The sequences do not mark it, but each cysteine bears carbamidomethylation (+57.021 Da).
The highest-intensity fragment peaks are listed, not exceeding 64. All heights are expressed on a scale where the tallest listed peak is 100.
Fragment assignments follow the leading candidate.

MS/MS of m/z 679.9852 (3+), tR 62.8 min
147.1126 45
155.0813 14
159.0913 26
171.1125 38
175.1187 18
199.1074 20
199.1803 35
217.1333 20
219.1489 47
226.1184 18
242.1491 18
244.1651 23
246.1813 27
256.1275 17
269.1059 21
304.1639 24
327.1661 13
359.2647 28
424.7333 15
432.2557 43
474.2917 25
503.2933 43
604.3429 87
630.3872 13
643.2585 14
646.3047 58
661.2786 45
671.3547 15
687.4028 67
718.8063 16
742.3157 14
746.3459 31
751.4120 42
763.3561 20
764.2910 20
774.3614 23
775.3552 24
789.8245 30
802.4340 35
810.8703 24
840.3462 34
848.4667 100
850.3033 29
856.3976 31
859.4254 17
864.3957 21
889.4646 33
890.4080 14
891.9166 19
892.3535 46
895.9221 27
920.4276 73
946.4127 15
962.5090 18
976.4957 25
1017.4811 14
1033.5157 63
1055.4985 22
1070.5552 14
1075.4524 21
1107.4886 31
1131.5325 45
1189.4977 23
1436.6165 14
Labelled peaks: 147.1126 [y1], 159.0913 [Imm-W], 171.1125 [a2], 199.1074 [b2], 226.1184 [PGA internal], 246.1813 [y2], 256.1275 [b3], 327.1661 [b4], 359.2647 [y3], 474.2917 [y4], 630.3872 [y6], 646.3047 [y19 3+], 687.4028 [y7], 763.3561 [y15 2+], 764.2910 [b7], 802.4340 [y8], 856.3976 [y16 2+], 889.4646 [y9], 891.9166 [y17 2+], 892.3535 [b8], 920.4276 [y18 2+], 976.4957 [y10], 1033.5157 [y11]
Best hit: TPGAWNDQIGSSDGGVDLVK + a sodium ion in place of a proton (+21.982 Da) (site open), probability 90%
From protein: Outer membrane protein (PBR_0330, D8DXY1)
Residues: 233-252
Protein's organism: Segatella baroniae
Precursor neutral mass: 2036.934 Da

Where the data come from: The material is from Segatella baroniae B14. Recorded for this sample: strain: B14; material: cells; medium: M2-B. Digested with trypsin. Mass spectrometer Q Exactive HF, fragmentation HCD.